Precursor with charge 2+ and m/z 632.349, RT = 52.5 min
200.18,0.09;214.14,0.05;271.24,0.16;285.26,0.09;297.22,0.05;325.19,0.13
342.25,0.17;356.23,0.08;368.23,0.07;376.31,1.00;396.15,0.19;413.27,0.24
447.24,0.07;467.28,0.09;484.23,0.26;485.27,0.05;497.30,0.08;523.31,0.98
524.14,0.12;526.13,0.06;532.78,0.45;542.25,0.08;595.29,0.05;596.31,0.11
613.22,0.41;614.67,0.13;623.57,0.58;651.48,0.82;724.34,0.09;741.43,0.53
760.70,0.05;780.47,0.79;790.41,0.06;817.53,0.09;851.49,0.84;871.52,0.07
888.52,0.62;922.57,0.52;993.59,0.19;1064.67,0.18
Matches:
1. AQAAAAEQFK(tmt) - 0.99
PTMs: a TMT 6/10/11-plex tag on K10; Calculated monoisotopic mass: 1262.6822 Da; Explained intensity: 92%; Bond coverage: 8 of 9; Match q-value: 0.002; Protein match: Nascent polypeptide-associated complex subunit alpha (PAPYR_5623, A0ABQ8UHE0); Protein's organism: Paratrimastix pyriformis; Observed mass: 1262.683 Da; Order not fixed by the main ion series: A1-Q2
Interpreted peaks:
200.18,0.09 b2;214.14,0.05 ?;271.24,0.16 b3;285.26,0.09 ?;297.22,0.05 ?;325.19,0.13 b4-NH3
342.25,0.17 b4;356.23,0.08 ?;368.23,0.07 ?;376.31,1.00 y1;396.15,0.19 b5-NH3;413.27,0.24 b5
447.24,0.07 ?;467.28,0.09 b6-NH3;484.23,0.26 b6;485.27,0.05 b6 M+1;497.30,0.08 y7++;523.31,0.98 y2
524.14,0.12 y2 M+1;526.13,0.06 ?;532.78,0.45 y8++;542.25,0.08 ?;595.29,0.05 b7-H2O;596.31,0.11 b7-NH3
613.22,0.41 b7;614.67,0.13 ?;623.57,0.58 parent-H2O++;651.48,0.82 y3;724.34,0.09 b8-NH3;741.43,0.53 b8
760.70,0.05 ?;780.47,0.79 y4;790.41,0.06 ?;817.53,0.09 ?;851.49,0.84 y5;871.52,0.07 b9-NH3
888.52,0.62 b9;922.57,0.52 y6;993.59,0.19 y7;1064.67,0.18 y8

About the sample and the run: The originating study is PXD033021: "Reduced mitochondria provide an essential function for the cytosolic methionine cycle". The biological source of the sample is Paratrimastix pyriformis. The sample: material: cells; tmt channels: differential centrifugation subcellular fractions (LOPIT). The protein sample was treated with trypsin for digestion. Peptides were fragmented with CID and the spectra were recorded on Orbitrap Fusion. The fragment scans are low resolution (about ±0.5 m/z).